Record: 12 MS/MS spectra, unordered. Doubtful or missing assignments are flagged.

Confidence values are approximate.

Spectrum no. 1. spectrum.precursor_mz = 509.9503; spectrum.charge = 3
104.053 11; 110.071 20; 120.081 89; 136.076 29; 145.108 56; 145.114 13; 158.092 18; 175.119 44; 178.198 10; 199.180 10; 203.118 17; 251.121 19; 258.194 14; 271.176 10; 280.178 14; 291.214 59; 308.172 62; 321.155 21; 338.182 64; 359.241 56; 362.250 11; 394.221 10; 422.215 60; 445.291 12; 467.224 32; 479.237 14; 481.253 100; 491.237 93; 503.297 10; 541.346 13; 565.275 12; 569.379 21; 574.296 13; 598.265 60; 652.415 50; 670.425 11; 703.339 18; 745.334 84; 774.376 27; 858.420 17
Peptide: [iTRAQ4plex]-LTPITIFMEYR
Confidence in the match: near certain
Other contenders: -
Matched intensity: 52%; Protein's organism: Mus musculus; Order not fixed by the main ion series: P3-I4
Identified fragments: 104.053 = imm. M; 120.081 = imm. F; 136.076 = imm. Y; 145.108 = whole tag; 158.092 = y1-NH3; 175.119 = y1; 258.194 = b1; 321.155 = y2-NH3; 338.182 = y2; 359.241 = b2; 467.224 = y3; 569.379 = b4; 598.265 = y4; 652.415 = b5-H2O; 670.425 = b5; 745.334 = y5; 858.420 = y6

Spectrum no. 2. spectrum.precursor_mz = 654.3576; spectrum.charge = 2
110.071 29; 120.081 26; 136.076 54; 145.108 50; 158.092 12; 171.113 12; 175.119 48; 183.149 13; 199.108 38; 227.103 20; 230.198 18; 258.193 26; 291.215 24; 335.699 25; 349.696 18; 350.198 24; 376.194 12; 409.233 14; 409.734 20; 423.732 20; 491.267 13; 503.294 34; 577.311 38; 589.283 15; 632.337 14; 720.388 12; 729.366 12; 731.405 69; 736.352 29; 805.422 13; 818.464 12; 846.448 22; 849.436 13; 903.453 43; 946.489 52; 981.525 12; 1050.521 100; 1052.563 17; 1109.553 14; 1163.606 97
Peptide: [iTRAQ4plex]-LFGDVEASLGR
Confidence in the match: near certain
Other contenders: -
Matched intensity: 44%; Protein's organism: Mus musculus; Order not fixed by the main ion series: G3-D4, A7-G10
Identified fragments: 120.081 = imm. F; 145.108 = whole tag; 158.092 = y1-NH3; 171.113 = internal LG; 175.119 = y1; 230.198 = a1; 258.193 = b1; 503.294 = y5; 577.311 = b4; 632.337 = y6; 731.405 = y7; 805.422 = b6; 903.453 = y9; 1050.521 = y10

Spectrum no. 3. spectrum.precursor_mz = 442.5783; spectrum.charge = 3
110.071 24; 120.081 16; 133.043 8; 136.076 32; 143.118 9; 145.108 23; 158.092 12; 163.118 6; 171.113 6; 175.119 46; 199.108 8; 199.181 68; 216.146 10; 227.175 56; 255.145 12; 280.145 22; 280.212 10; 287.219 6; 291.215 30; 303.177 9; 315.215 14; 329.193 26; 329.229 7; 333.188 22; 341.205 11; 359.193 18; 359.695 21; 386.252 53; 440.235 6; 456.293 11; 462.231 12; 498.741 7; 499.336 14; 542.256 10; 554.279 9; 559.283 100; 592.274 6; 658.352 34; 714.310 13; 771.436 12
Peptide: [iTRAQ4plex]-AVAILC[Carbamidomethyl]NHQR
Confidence in the match: near certain
Other contenders: -
Matched intensity: 32%; Protein's organism: Mus musculus; Order not fixed by the main ion series: none
Identified fragments: 110.071 = imm. H; 133.043 = imm. C(cam); 145.108 = whole tag; 158.092 = y1-NH3; 175.119 = y1; 216.146 = b1; 287.219 = a2; 303.177 = y2; 315.215 = b2; 386.252 = b3; 440.235 = y3; 462.231 = y7-NH3++; 499.336 = b4; 554.279 = y4; 714.310 = y5

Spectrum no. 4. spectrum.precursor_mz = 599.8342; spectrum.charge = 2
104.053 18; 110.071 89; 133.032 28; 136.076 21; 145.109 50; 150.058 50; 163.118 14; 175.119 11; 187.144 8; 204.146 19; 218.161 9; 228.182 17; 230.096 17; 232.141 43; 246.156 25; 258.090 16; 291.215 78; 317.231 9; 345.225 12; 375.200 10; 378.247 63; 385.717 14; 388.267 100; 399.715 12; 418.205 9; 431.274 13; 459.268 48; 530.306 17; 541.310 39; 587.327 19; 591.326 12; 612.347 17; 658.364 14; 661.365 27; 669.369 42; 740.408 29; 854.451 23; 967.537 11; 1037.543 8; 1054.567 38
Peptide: [iTRAQ4plex]-SLNAGAYSK[iTRAQ4plex]
Confidence in the match: near certain
Other contenders: -
Matched intensity: 53%; Protein's organism: Mus musculus; Order not fixed by the main ion series: none
Identified fragments: 136.076 = imm. Y; 145.109 = whole tag; 204.146 = a1; 232.141 = b1; 291.215 = y1; 317.231 = a2; 345.225 = b2; 378.247 = y2; 431.274 = a3; 459.268 = b3; 530.306 = b4; 541.310 = y3; 587.327 = b5; 591.326 = precursor-NH3++; 612.347 = y4; 658.364 = b6; 669.369 = y5; 740.408 = y6; 854.451 = y7; 967.537 = y8

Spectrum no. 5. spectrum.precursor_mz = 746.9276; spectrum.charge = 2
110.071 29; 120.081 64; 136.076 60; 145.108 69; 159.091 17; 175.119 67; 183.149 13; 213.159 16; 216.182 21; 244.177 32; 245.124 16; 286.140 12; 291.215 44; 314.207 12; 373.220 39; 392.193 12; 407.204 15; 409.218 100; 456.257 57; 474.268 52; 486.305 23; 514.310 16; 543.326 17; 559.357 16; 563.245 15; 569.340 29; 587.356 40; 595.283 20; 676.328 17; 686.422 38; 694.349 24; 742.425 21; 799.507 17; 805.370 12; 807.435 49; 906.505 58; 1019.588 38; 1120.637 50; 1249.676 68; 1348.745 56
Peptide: [iTRAQ4plex]-VETLVLVADFSR
Confidence in the match: near certain
Other contenders: -
Matched intensity: 74%; Protein's organism: Mus musculus; Order not fixed by the main ion series: A8-D9, F10-S11
Identified fragments: 120.081 = imm. F; 145.108 = whole tag; 175.119 = y1; 213.159 = internal LV; 216.182 = a1; 244.177 = b1; 245.124 = y2-NH3; 286.140 = internal VAD; 314.207 = internal TLV; 373.220 = b2; 392.193 = y3-NH3; 409.218 = y3; 456.257 = b3-H2O; 474.268 = b3; 559.357 = a4; 569.340 = b4-H2O; 587.356 = b4; 595.283 = y5; 686.422 = b5; 694.349 = y6; 799.507 = b6; 807.435 = y7; 906.505 = y8; 1019.588 = y9; 1120.637 = y10; 1249.676 = y11

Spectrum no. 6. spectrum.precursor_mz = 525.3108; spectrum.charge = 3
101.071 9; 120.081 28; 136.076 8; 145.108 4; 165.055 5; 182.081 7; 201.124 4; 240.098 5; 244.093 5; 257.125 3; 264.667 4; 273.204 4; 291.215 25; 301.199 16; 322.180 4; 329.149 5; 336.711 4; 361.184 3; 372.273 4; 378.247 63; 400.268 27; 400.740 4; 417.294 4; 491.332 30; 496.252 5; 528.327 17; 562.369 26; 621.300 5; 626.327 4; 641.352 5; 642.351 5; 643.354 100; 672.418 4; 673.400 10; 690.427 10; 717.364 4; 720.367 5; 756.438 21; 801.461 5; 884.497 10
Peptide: [iTRAQ4plex]-GVVQDLQQAISK[iTRAQ4plex]
Confidence in the match: near certain
Other contenders: -
Matched intensity: 80%; Protein's organism: Mus musculus; Order not fixed by the main ion series: G1-V2
Identified fragments: 101.071 = imm. Q; 145.108 = whole tag; 201.124 = internal IS; 244.093 = internal QD; 257.125 = internal QQ; 273.204 = a2; 291.215 = y1; 301.199 = b2; 336.711 = y5-H2O++; 372.273 = a3; 378.247 = y2; 400.268 = b3; 400.740 = y6-H2O++; 491.332 = y3; 528.327 = b4; 562.369 = y4; 626.327 = b5-NH3; 643.354 = b5; 672.418 = y5-H2O; 673.400 = y5-NH3; 690.427 = y5; 756.438 = b6; 801.461 = y6-NH3; 884.497 = b7

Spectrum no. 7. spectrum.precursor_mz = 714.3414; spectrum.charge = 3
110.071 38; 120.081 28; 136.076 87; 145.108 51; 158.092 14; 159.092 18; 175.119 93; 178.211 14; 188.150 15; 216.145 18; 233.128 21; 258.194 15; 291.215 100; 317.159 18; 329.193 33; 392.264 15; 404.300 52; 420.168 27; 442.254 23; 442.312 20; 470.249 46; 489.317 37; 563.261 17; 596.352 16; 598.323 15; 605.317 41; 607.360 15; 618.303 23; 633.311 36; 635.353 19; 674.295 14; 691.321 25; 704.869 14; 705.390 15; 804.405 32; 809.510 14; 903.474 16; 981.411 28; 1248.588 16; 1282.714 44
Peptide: [iTRAQ4plex]-TSHYPYSEEVLQLC[Carbamidomethyl]DR
Confidence in the match: near certain
Other contenders: -
Matched intensity: 48%; Protein's organism: Mus musculus; Order not fixed by the main ion series: T1-H3, P5-Y6, S7-E9, L13-D15
Identified fragments: 110.071 = imm. H; 136.076 = imm. Y; 145.108 = whole tag; 158.092 = y1-NH3; 175.119 = y1; 317.159 = b4++; 442.254 = a3; 470.249 = b3; 563.261 = y4; 605.317 = a4; 633.311 = b4; 674.295 = y5-NH3; 691.321 = y5; 804.405 = y6; 903.474 = y7; 1248.588 = y10

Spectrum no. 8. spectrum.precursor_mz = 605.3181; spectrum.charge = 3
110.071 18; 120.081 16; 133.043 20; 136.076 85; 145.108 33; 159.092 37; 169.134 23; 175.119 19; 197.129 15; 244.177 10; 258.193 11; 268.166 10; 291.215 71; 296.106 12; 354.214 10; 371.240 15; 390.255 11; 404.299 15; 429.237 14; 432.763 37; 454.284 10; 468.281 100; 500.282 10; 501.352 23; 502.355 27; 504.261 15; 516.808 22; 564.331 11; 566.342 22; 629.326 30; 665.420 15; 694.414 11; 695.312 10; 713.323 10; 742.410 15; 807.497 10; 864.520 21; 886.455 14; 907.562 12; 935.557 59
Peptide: [iTRAQ4plex]-FHLASADWIEEPVR
Confidence in the match: near certain
Other contenders: -
Matched intensity: 25%; Protein's organism: Mus musculus; Order not fixed by the main ion series: F1-H2, L3-D7, P12-V13
Identified fragments: 110.071 = imm. H; 120.081 = imm. F; 145.108 = whole tag; 159.092 = imm. W; 175.119 = y1; 354.214 = y3-NH3; 371.240 = y3; 429.237 = b2; 500.282 = y4; 629.326 = y5; 742.410 = y6; 886.455 = b7

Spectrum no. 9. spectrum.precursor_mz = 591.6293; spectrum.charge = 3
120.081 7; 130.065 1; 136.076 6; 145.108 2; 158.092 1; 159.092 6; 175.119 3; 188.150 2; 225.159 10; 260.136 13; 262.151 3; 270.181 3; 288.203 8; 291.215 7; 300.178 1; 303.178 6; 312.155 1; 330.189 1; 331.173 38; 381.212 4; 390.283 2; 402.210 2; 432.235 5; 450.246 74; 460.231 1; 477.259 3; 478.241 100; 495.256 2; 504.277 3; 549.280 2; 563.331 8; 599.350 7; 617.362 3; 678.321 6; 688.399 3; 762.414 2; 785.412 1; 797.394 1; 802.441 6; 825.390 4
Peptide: [iTRAQ4plex]-QEFEFWYPVDLR
Confidence in the match: very likely
Other contenders: -
Matched intensity: 16%; Protein's organism: Mus musculus; Order not fixed by the main ion series: Q1-E2, P8-D10
Identified fragments: 120.081 = imm. F; 136.076 = imm. Y; 145.108 = whole tag; 158.092 = y1-NH3; 159.092 = imm. W; 175.119 = y1; 288.203 = y2; 300.178 = y5++; 402.210 = b2; 549.280 = b3; 599.350 = y5; 678.321 = b4; 762.414 = y6; 797.394 = a5; 825.390 = b5

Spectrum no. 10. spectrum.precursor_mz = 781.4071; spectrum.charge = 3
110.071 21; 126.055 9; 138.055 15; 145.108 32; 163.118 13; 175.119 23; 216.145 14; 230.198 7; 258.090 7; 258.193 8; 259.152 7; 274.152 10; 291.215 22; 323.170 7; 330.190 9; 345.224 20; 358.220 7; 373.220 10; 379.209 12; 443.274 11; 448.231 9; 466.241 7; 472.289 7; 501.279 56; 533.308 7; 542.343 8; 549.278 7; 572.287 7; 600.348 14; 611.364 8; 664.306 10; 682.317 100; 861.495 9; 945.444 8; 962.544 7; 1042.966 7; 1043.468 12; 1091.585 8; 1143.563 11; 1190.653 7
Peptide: [iTRAQ4plex]-EAPPPLQPPQPPSPTEDEK[iTRAQ4plex]
Confidence in the match: toss-up
Other contenders: -
Identified fragments: 145.108 = whole tag; 274.152 = b1; 291.215 = y1; 572.287 = y9++; 1143.563 = y9

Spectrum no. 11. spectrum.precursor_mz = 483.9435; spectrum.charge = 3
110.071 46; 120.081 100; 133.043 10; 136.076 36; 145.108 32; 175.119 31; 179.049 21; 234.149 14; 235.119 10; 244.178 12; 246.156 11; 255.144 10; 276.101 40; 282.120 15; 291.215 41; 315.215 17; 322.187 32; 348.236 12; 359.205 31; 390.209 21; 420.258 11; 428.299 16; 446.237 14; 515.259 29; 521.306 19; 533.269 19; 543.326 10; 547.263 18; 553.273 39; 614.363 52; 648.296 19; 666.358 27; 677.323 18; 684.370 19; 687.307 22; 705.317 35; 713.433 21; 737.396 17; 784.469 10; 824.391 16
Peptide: [iTRAQ4plex]-AVLGEVALYSGAR
Confidence in the match: near certain
Other contenders: -
Matched intensity: 34%; Protein's organism: Mus musculus; Order not fixed by the main ion series: A1-V2, G4-E5, S10-G11
Identified fragments: 136.076 = imm. Y; 145.108 = whole tag; 175.119 = y1; 246.156 = y2; 315.215 = b2; 390.209 = y4; 428.299 = b3; 553.273 = y5; 614.363 = b5; 666.358 = y6; 713.433 = b6; 737.396 = y7; 784.469 = b7

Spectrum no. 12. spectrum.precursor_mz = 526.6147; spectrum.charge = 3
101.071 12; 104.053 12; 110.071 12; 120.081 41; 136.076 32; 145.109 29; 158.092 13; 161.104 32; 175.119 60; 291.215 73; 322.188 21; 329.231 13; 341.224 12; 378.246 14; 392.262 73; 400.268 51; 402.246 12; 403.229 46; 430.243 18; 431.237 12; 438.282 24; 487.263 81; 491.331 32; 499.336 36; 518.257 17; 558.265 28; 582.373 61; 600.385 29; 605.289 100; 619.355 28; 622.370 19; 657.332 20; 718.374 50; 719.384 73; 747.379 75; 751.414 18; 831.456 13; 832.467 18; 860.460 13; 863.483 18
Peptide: [iTRAQ4plex]-VGEGPYLISDLDR
Confidence in the match: near certain
Other contenders: -
Matched intensity: 49%; Protein's organism: Mus musculus; Order not fixed by the main ion series: V1-E3, P5-Y6, L11-D12
Identified fragments: 136.076 = imm. Y; 145.109 = whole tag; 158.092 = y1-NH3; 175.119 = y1; 402.246 = a3; 403.229 = y3; 430.243 = b3; 487.263 = b4; 518.257 = y4; 605.289 = y5; 718.374 = y6; 719.384 = a6; 747.379 = b6; 831.456 = y7; 832.467 = a7; 860.460 = b7

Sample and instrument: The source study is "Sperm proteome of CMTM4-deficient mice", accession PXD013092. This one is from Mus musculus. Cmtm4 knockout mice made by CRISPR-Cas9 show male infertility. Sperm proteins from pooled knockout and wild-type mice were compared by iTRAQ-labelled quantitative proteomics. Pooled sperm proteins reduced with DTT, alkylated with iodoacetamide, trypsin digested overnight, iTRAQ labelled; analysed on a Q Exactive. The protease used was trypsin. Instrument | Q Exactive.